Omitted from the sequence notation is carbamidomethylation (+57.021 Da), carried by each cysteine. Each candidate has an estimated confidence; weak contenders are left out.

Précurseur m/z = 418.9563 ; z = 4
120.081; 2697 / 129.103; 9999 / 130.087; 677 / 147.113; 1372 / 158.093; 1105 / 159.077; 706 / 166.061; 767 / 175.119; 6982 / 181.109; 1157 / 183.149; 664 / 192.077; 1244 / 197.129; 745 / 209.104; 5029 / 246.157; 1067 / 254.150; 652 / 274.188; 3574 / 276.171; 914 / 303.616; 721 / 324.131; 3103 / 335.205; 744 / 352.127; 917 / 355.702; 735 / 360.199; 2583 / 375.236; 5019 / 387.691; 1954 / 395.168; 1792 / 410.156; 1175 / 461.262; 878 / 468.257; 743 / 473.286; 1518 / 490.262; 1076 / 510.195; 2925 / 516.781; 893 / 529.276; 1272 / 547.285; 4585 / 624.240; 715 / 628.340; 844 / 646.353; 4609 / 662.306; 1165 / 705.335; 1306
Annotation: F immonium = 120.081, y1-NH3 = 158.093, y1 = 175.119, a2 = 181.109, b2 = 209.104, y2 = 274.188, internal-FK = 276.171, b6-H2O 2+ = 303.616, b3 = 324.131, y3 = 375.236, b4 = 395.168, y8 2+ = 461.262, y4 = 490.262, b5 = 510.195, y9-NH3 2+ = 516.781, y5-H2O = 529.276, y5 = 547.285, b6 = 624.240, y6-H2O = 628.340, y6 = 646.353
Proposed peptide: AHDADNQFKVGDTVR, 99%
Precursor mass error: -0.2 ppm
Explained intensity: 62%
Bonds covered: 12 of 14
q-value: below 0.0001

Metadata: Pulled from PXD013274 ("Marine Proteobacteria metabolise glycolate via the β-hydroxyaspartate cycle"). Source species: Paracoccus denitrificans PD1222. Sample conditions: strain: PD1222; material: cells; time: mid-exponential phase; extract: SDS lysate, tryptic peptides (SP3). Digested with trypsin. Mass spectrometer: Q Exactive.